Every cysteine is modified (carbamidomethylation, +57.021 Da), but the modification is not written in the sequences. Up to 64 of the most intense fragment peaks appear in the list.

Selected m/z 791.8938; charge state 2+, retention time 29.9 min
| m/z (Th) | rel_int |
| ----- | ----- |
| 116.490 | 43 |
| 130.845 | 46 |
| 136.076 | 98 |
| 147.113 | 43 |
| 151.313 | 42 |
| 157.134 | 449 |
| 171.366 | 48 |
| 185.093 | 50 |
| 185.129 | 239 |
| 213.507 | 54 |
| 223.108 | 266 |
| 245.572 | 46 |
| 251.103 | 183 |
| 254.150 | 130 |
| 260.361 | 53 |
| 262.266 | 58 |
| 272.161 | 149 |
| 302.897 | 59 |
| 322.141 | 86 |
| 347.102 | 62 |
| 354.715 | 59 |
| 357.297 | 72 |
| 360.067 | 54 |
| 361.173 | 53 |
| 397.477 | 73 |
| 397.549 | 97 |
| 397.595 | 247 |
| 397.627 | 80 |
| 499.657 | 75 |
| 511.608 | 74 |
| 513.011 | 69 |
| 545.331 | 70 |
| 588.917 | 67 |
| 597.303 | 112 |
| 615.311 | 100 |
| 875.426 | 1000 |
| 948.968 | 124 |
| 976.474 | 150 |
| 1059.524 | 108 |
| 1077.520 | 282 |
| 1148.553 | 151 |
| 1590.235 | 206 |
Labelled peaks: 136.076: Y immonium | 147.113: y1 | 157.134: a2 | 185.129: b2 | 223.108: internal SY-CO | 251.103: internal SY | 254.150: b3-H2O | 272.161: b3 | 322.141: internal SYA | 597.303: y5-H2O | 615.311: y5 | 875.426: y7 | 976.474: y8 | 1077.520: y9 | 1148.553: y10
Possible peptides:
- AISYATTPYHTTEK 0.99
Formula: C71H107N17O24 | Monoisotopic mass: 1581.7675 Da | Matched intensity: 62% | Backbone bonds with an ion: 8 of 13 | Source protein: Oxaloacetate decarboxylase alpha chain (oadA, A0A0B7GW12) | Protein positions: 142-155 | Measured neutral mass: 1581.773 Da

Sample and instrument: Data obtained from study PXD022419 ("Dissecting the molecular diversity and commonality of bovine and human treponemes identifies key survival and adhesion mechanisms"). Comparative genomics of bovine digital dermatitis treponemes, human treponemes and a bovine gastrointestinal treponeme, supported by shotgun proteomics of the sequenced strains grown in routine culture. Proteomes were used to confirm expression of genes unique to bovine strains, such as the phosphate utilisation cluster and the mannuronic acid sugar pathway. Experimental condition: organism: Treponema phagedenis; material: cell pellet. Cleaved with trypsin. The peptides were measured on Q Exactive.